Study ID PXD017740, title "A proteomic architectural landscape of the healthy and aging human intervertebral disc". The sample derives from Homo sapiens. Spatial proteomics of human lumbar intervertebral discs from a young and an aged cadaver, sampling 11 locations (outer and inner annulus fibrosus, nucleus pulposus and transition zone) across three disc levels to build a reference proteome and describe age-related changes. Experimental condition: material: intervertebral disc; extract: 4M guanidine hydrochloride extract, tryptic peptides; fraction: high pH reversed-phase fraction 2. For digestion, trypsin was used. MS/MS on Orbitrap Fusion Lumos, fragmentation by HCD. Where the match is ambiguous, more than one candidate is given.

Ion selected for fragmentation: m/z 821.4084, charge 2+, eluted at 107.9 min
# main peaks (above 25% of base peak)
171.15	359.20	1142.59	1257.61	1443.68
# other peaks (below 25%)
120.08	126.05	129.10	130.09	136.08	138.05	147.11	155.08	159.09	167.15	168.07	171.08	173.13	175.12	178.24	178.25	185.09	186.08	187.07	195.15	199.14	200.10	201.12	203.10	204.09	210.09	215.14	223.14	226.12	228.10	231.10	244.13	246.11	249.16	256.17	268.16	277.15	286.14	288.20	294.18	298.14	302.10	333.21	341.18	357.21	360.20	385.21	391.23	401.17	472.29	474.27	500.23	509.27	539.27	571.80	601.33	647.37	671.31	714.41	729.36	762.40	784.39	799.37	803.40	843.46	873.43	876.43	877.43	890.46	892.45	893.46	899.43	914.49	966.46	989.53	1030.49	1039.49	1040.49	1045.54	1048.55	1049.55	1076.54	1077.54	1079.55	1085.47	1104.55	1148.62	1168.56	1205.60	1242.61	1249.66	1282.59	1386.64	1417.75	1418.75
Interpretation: VVGEDPMAELEIPSR
Confidence: confident, 99%
Precursor error: -3.5 ppm
Cleavages seen: 12 of 14
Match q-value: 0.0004
Source protein: Cartilage intermediate layer protein 1 (CILP, O75339)
Species: Homo sapiens
Precursor neutral mass: 1640.802 Da
Fragment ions: 1142.59 y10; 359.20 y3; 171.15 a2; 1443.68 y13; 1257.61 y11; 914.49 y8; 199.14 b2; 843.46 y7; 714.41 y6; 571.80 y10++; 472.29 y4; 175.12 y1; 256.17 b3; 601.33 y5; 302.10 internal GED; 401.17 internal VGED; 1045.54 y9; 500.23 b5; 187.07 internal GE; 286.14 internal VGE; 357.21 a4; 385.21 b4; 799.37 b8; 185.09 internal PS